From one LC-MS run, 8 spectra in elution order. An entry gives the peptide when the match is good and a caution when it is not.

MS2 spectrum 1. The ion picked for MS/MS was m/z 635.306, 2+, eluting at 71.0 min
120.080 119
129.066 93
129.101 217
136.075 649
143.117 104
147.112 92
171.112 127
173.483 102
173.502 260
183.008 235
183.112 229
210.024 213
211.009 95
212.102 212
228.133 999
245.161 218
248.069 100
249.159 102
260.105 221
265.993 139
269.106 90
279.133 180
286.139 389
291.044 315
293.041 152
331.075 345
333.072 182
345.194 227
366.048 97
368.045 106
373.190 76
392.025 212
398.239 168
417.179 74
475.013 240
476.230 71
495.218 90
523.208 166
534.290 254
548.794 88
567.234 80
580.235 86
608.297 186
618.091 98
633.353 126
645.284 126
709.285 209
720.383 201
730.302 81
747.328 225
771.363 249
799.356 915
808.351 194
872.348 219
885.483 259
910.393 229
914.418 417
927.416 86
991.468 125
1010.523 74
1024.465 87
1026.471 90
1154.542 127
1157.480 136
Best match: GAVQPQC[+57.0215]HLYP
Conf.: 0.99
Calculated monoisotopic mass: 1268.5972 Da; Matched intensity: 29%; Protein: Acyloxyacyl hydrolase (Aoah, O35298); Species: Mus musculus; Precursor neutral mass: 1268.597 Da
Identified fragments:
120.080 119 ?
129.066 93 b2+
129.101 217 ?
136.075 649 immonium Y
143.117 104 ?
147.112 92 ?
171.112 127 ?
173.483 102 ?
173.502 260 ?
183.008 235 ?
183.112 229 ?
210.024 213 ?
211.009 95 ?
212.102 212 ?
228.133 999 b3+
245.161 218 ?
248.069 100 ?
249.159 102 ?
260.105 221 ?
265.993 139 ?
269.106 90 ?
279.133 180 y2+
286.139 389 ?
291.044 315 ?
293.041 152 ?
331.075 345 ?
333.072 182 ?
345.194 227 ?
366.048 97 ?
368.045 106 ?
373.190 76 ?
392.025 212 ?
398.239 168 ?
417.179 74 ?
475.013 240 ?
476.230 71 ?
495.218 90 ?
523.208 166 PQC[+57.0215]H internal
534.290 254 ?
548.794 88 ?
567.234 80 ?
580.235 86 ?
608.297 186 ?
618.091 98 ?
633.353 126 ?
645.284 126 ?
709.285 209 ?
720.383 201 ?
730.302 81 ?
747.328 225 ?
771.363 249 ?
799.356 915 PQC[+57.0215]HLY internal
808.351 194 ?
872.348 219 ?
885.483 259 ?
910.393 229 ?
914.418 417 y7+
927.416 86 ?
991.468 125 b9+
1010.523 74 ?
1024.465 87 ?
1026.471 90 ?
1154.542 127 b10+
1157.480 136 ?

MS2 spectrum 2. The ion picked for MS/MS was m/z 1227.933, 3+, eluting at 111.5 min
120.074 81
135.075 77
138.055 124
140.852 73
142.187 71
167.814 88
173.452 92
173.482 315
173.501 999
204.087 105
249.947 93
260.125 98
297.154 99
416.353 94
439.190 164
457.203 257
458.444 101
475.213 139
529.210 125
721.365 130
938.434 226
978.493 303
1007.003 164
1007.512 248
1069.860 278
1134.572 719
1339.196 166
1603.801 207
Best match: TGTSQPN[+0.9840]GQMPQAIPSAGPPLQEAQTQIETTKDEK via the M+2 peak
Conf.: 0.55
Precursor neutral mass: 3680.777 Da (M+2 peak)
Identified fragments:
120.074 81 ?
135.075 77 ?
138.055 124 ?
140.852 73 ?
142.187 71 ?
167.814 88 ?
173.452 92 ?
173.482 315 ?
173.501 999 ?
204.087 105 ?
249.947 93 ?
260.125 98 b3+
297.154 99 PQA internal
416.353 94 ?
439.190 164 ?
457.203 257 b5-H2O+
458.444 101 ?
475.213 139 b5+
529.210 125 ?
721.365 130 y6+
938.434 226 ?
978.493 303 y17++
1007.003 164 y18++
1007.512 248 y18++ isotope
1069.860 278 ?
1134.572 719 y21++
1339.196 166 y25++
1603.801 207 ?

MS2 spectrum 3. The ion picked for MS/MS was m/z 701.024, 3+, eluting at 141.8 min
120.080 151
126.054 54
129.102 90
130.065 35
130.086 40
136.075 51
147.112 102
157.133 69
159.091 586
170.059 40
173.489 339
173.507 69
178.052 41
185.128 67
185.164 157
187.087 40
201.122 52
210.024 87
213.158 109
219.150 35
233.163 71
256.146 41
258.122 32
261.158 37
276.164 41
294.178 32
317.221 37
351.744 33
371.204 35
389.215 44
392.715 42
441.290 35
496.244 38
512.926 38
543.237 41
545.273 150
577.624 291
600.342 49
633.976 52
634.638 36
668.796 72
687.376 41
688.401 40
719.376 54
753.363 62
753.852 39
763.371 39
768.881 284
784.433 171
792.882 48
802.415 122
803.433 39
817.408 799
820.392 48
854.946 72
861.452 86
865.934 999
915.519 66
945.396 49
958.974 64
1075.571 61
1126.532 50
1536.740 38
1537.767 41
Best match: IAWPPPAELGGSGSALEEGIK with a sodium ion in place of a proton (+21.982 Da) (unlocalised)
Conf.: 0.40
Precursor neutral mass: 2100.050 Da
Identified fragments:
120.080 151 ?
126.054 54 ?
129.102 90 y1-H2O+
130.065 35 ?
130.086 40 y1-NH3+
136.075 51 ?
147.112 102 y1+
157.133 69 a2+
159.091 586 immonium W
170.059 40 ?
173.489 339 ?
173.507 69 ?
178.052 41 ?
185.128 67 b2+
185.164 157 ?
187.087 40 ?
201.122 52 ?
210.024 87 ?
213.158 109 ?
219.150 35 ?
233.163 71 ?
256.146 41 ?
258.122 32 AW internal
261.158 37 ?
276.164 41 ?
294.178 32 ?
317.221 37 y3+
351.744 33 ?
371.204 35 b3+
389.215 44 ?
392.715 42 ?
441.290 35 ?
496.244 38 ?
512.926 38 ?
543.237 41 ?
545.273 150 ?
577.624 291 y18+++
600.342 49 ?
633.976 52 ?
634.638 36 ?
668.796 72 ?
687.376 41 ?
688.401 40 ?
719.376 54 ?
753.363 62 ?
753.852 39 ?
763.371 39 ?
768.881 284 y16++
784.433 171 ?
792.882 48 ?
802.415 122 ?
803.433 39 ?
817.408 799 y17++
820.392 48 ?
854.946 72 ?
861.452 86 ?
865.934 999 y18++
915.519 66 ?
945.396 49 ?
958.974 64 y19++
1075.571 61 ?
1126.532 50 y12+
1536.740 38 y16+
1537.767 41 ?

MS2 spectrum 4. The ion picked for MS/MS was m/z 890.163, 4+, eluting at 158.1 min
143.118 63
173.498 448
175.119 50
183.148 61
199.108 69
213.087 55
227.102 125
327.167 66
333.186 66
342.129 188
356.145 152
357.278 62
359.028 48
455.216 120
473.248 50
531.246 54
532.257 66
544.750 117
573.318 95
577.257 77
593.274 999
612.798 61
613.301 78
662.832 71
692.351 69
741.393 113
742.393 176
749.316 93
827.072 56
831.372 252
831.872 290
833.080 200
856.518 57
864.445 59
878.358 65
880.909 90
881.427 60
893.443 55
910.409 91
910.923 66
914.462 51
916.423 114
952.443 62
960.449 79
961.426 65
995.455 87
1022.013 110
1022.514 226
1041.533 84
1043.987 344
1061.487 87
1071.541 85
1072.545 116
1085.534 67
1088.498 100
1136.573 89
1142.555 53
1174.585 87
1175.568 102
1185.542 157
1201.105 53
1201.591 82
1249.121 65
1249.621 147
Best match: LGLGIDEDEVTAEEPSAAVPDEIPPLEGDEDASR with a sodium ion in place of a proton (+21.982 Da); the site is not settled
Conf.: 0.40
Precursor neutral mass: 3556.623 Da
Identified fragments:
143.118 63 a2+
173.498 448 ?
175.119 50 y1+
183.148 61 ?
199.108 69 ?
213.087 55 ?
227.102 125 ?
327.167 66 PSAA internal
333.186 66 y3+
342.129 188 ?
356.145 152 EEP internal
357.278 62 ?
359.028 48 ?
455.216 120 ?
473.248 50 ?
531.246 54 ?
532.257 66 ?
544.750 117 y10++
573.318 95 ?
577.257 77 y5+
593.274 999 y11++
612.798 61 ?
613.301 78 ?
662.832 71 ?
692.351 69 ?
741.393 113 ?
742.393 176 ?
749.316 93 y7+
827.072 56 ?
831.372 252 y15++
831.872 290 y15++ isotope
833.080 200 ?
856.518 57 ?
864.445 59 ?
878.358 65 y8+
880.909 90 y16++
881.427 60 ?
893.443 55 ?
910.409 91 ?
910.923 66 ?
914.462 51 ?
916.423 114 y17++
952.443 62 ?
960.449 79 ?
961.426 65 ?
995.455 87 y19++
1022.013 110 ?
1022.514 226 ?
1041.533 84 ?
1043.987 344 y20++
1061.487 87 ?
1071.541 85 ?
1072.545 116 ?
1085.534 67 ?
1088.498 100 y10+
1136.573 89 ?
1142.555 53 b11+
1174.585 87 ?
1175.568 102 ?
1185.542 157 y11+
1201.105 53 ?
1201.591 82 ?
1249.121 65 ?
1249.621 147 ?

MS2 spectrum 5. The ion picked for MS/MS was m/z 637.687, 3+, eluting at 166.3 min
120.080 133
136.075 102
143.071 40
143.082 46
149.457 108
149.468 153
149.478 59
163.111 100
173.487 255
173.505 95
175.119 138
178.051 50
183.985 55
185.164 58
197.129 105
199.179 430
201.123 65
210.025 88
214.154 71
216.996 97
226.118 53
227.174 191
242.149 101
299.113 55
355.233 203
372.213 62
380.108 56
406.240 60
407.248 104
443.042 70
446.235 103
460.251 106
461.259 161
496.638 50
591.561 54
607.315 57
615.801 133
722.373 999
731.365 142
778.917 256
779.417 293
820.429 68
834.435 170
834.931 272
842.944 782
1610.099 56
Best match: LIQIPQLPENPPNFLR, carrying a sodium ion in place of a proton (+21.982 Da) at an undetermined site
Conf.: 0.40
Precursor neutral mass: 1910.039 Da
Identified fragments:
120.080 133 immonium F
136.075 102 ?
143.071 40 ?
143.082 46 ?
149.457 108 ?
149.468 153 ?
149.478 59 ?
163.111 100 ?
173.487 255 ?
173.505 95 ?
175.119 138 y1+
178.051 50 ?
183.985 55 ?
185.164 58 ?
197.129 105 ?
199.179 430 a2+
201.123 65 ?
210.025 88 ?
214.154 71 IQ-CO internal
216.996 97 ?
226.118 53 PQ internal
227.174 191 b2+
242.149 101 IQ internal
299.113 55 ?
355.233 203 b3+
372.213 62 y6++
380.108 56 ?
406.240 60 ?
407.248 104 ?
443.042 70 ?
446.235 103 ?
460.251 106 ?
461.259 161 ?
496.638 50 ?
591.561 54 ?
607.315 57 ?
615.801 133 ?
722.373 999 y12++
731.365 142 ?
778.917 256 y13++
779.417 293 y13++ isotope
820.429 68 ?
834.435 170 y14-NH3++
834.931 272 y14-NH3++ isotope
842.944 782 y14++
1610.099 56 ?

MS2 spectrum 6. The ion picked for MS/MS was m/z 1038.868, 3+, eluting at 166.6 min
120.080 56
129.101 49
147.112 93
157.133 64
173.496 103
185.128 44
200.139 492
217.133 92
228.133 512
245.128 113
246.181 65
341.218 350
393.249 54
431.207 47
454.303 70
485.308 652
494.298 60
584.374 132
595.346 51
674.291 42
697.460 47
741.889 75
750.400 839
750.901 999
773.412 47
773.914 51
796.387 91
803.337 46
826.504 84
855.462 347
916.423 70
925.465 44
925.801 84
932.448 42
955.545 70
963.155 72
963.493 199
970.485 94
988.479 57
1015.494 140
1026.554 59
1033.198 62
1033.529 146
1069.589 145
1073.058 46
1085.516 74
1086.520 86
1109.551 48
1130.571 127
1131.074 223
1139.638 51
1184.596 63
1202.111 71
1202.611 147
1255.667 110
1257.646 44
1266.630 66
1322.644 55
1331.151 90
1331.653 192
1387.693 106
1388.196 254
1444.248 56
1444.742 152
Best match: NIILEEGKEILVGDVGQTVDDPYTTFVK with a sodium ion in place of a proton (+21.982 Da) (unlocalised)
Conf.: 0.90
Protein: Cofilin-1 (Cfl1, P18760); Species: Mus musculus; Precursor neutral mass: 3113.582 Da
Identified fragments:
120.080 56 immonium F
129.101 49 y1-H2O+
147.112 93 y1+
157.133 64 ?
173.496 103 ?
185.128 44 ?
200.139 492 a2+
217.133 92 ?
228.133 512 b2+
245.128 113 ?
246.181 65 y2+
341.218 350 b3+
393.249 54 y3+
431.207 47 ?
454.303 70 b4+
485.308 652 ?
494.298 60 y4+
584.374 132 ?
595.346 51 y5+
674.291 42 ?
697.460 47 ?
741.889 75 ?
750.400 839 ?
750.901 999 ?
773.412 47 b14++
773.914 51 b14++ isotope
796.387 91 ?
803.337 46 ?
826.504 84 ?
855.462 347 y7+
916.423 70 ?
925.465 44 y25+++
925.801 84 y25+++ isotope
932.448 42 ?
955.545 70 ?
963.155 72 y26+++
963.493 199 y26+++ isotope
970.485 94 y8+
988.479 57 y18++
1015.494 140 ?
1026.554 59 b9+
1033.198 62 prec-NH3+++
1033.529 146 prec-NH3+++ isotope
1069.589 145 ?
1073.058 46 b20++
1085.516 74 y9+
1086.520 86 y9+ isotope
1109.551 48 y20++
1130.571 127 b21++
1131.074 223 b21++ isotope
1139.638 51 b10+
1184.596 63 y10+
1202.111 71 y22++
1202.611 147 y22++ isotope
1255.667 110 ?
1257.646 44 ?
1266.630 66 y23++
1322.644 55 y24-NH3++
1331.151 90 y24++
1331.653 192 y24++ isotope
1387.693 106 y25++
1388.196 254 y25++ isotope
1444.248 56 y26++
1444.742 152 y26++ isotope

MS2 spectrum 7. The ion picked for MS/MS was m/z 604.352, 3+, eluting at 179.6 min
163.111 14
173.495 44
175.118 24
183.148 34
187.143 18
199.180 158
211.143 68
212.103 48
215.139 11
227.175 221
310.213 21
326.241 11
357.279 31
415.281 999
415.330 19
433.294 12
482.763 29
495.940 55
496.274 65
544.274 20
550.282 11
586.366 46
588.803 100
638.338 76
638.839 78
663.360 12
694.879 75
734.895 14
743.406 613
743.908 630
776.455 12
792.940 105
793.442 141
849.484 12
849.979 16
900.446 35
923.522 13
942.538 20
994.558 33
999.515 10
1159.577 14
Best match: LLVPLVPDLQDVAQLR, carrying a sodium ion in place of a proton (+21.982 Da) at an undetermined site
Conf.: 0.90
Protein: Extended synaptotagmin-1 (Esyt1, Q3U7R1); Species: Mus musculus; Precursor neutral mass: 1810.034 Da
Identified fragments:
163.111 14 ?
173.495 44 ?
175.118 24 y1+
183.148 34 ?
187.143 18 ?
199.180 158 a2+
211.143 68 ?
212.103 48 ?
215.139 11 ?
227.175 221 b2+
310.213 21 LVP internal
326.241 11 b3+
357.279 31 ?
415.281 999 ?
415.330 19 ?
433.294 12 ?
482.763 29 y8++
495.940 55 y13+++
496.274 65 y13+++ isotope
544.274 20 ?
550.282 11 ?
586.366 46 y5+
588.803 100 y10++
638.338 76 y11++
638.839 78 y11++ isotope
663.360 12 ?
694.879 75 y12++
734.895 14 y13-NH3++
743.406 613 y13++
743.908 630 y13++ isotope
776.455 12 ?
792.940 105 y14++
793.442 141 y14++ isotope
849.484 12 y15++
849.979 16 y15++ isotope
900.446 35 ?
923.522 13 ?
942.538 20 ?
994.558 33 ?
999.515 10 ?
1159.577 14 y10-NH3+

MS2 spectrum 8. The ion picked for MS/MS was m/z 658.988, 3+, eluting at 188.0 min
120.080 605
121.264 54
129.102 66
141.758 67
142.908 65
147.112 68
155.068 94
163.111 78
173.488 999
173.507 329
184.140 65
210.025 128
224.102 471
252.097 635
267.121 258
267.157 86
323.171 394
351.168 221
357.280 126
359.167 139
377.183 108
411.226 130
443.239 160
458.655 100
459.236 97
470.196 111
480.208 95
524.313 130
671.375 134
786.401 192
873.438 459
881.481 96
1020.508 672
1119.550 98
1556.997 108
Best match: N[-17.0265]GPVEGAFTVFSDFLTYK
Conf.: 0.70
Precursor neutral mass: 1973.942 Da
Identified fragments:
120.080 605 immonium F
121.264 54 ?
129.102 66 y1-H2O+
141.758 67 ?
142.908 65 ?
147.112 68 y1+
155.068 94 ?
163.111 78 ?
173.488 999 ?
173.507 329 ?
184.140 65 ?
210.025 128 ?
224.102 471 a3+
252.097 635 b3+
267.121 258 ?
267.157 86 ?
323.171 394 a4+
351.168 221 b4+
357.280 126 ?
359.167 139 ?
377.183 108 GAFT internal
411.226 130 y3+
443.239 160 ?
458.655 100 ?
459.236 97 ?
470.196 111 ?
480.208 95 b5+
524.313 130 y4+
671.375 134 y5+
786.401 192 y6+
873.438 459 y7+
881.481 96 ?
1020.508 672 y8+
1119.550 98 y9+
1556.997 108 ?

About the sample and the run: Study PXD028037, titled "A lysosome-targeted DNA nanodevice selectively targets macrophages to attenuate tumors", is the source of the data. Sample source (organism): Mus musculus. Digest: trypsin. How were the spectra acquired? On Orbitrap Fusion Lumos, using HCD.